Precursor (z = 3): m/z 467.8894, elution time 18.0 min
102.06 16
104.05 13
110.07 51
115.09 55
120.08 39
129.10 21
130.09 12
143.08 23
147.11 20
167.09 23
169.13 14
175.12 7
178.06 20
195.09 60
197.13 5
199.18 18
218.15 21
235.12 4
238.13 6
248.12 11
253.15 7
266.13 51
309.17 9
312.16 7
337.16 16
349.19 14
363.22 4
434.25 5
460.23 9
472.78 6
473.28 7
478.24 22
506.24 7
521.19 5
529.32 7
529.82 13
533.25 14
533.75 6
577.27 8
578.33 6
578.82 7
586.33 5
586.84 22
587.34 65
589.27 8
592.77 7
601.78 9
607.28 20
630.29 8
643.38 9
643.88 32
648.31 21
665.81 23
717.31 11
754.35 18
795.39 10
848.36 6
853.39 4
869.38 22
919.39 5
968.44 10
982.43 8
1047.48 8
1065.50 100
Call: AAGHPVDFEEMAK
Confidence: near certain, 99%
Molecular formula: C61H92N16O20S | Backbone bonds with an ion: 12 of 12 | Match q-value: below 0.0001 | From protein: Global transcriptional regulator CodY (codY, A0A8S0XCK3) | Neutral mass: 1400.646 Da
Fragment ions:
102.06 16 immonium E
104.05 13 immonium M
110.07 51 immonium H
115.09 55 a2
120.08 39 immonium F
129.10 21 y1-H2O
130.09 12 y1-NH3
143.08 23 b2
147.11 20 y1
167.09 23 int GH-CO
169.13 14 int PV-CO
175.12 7 n/a
178.06 20 n/a
195.09 60 int GH
197.13 5 int PV
199.18 18 n/a
218.15 21 y2
235.12 4 int HP
238.13 6 n/a
248.12 11 n/a
253.15 7 n/a
266.13 51 int AGH
309.17 9 a4
312.16 7 int PVD
337.16 16 b4
349.19 14 y3
363.22 4 n/a
434.25 5 n/a
460.23 9 y4-H2O
472.78 6 n/a
473.28 7 n/a
478.24 22 y4
506.24 7 n/a
521.19 5 int DFEE
529.32 7 n/a
529.82 13 n/a
533.25 14 y9++
533.75 6 n/a
577.27 8 n/a
578.33 6 n/a
578.82 7 n/a
586.33 5 n/a
586.84 22 n/a
587.34 65 n/a
589.27 8 y5-H2O
592.77 7 y10-H2O++
601.78 9 y10++
607.28 20 y5
630.29 8 y11++
643.38 9 n/a
643.88 32 n/a
648.31 21 b7
665.81 23 y12++
717.31 11 int PVDFEE
754.35 18 y6
795.39 10 b8
848.36 6 n/a
853.39 4 n/a
869.38 22 y7
919.39 5 n/a
968.44 10 y8
982.43 8 n/a
1047.48 8 y9-H2O
1065.50 100 y9

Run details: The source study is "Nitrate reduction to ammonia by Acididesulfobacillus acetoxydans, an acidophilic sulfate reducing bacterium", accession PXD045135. Sample: Acididesulfobacillus acetoxydans. Peptides were generated by digestion with trypsin. MS/MS on Orbitrap Exploris 480, fragmentation by HCD.